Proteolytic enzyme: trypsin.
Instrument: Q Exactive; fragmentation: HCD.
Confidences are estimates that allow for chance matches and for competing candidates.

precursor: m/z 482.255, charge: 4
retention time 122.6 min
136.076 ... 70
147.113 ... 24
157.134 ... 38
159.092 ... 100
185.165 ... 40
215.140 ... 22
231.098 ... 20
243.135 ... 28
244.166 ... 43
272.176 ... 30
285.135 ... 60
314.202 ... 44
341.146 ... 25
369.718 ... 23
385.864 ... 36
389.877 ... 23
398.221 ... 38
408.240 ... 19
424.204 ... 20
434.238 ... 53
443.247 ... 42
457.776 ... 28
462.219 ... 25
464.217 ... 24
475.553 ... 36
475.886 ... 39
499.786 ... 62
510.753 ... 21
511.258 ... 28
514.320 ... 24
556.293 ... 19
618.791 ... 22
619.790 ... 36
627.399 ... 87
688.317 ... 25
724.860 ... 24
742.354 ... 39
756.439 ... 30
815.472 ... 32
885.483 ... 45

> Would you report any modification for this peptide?
No, none.

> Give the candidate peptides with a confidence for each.
FHLASADWIEEPVRQK (confidence 0.99)

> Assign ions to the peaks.
147.113  y1
159.092  imm. W
215.140  internal IE-CO
243.135  internal IE
285.135  b2
314.202  y5^2
369.718  y6-H2O^2
398.221  b3
434.238  y7-H2O^2
443.247  y7^2
499.786  y8^2
556.293  b5
627.399  y5
742.354  b7
756.439  y6
885.483  y7

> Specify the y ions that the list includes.
y1, y5, y6, y7 and y8.

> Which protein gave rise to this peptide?
Large ribosomal subunit protein mL62 (Mrpl58, Q8R035), residues 103 to 118.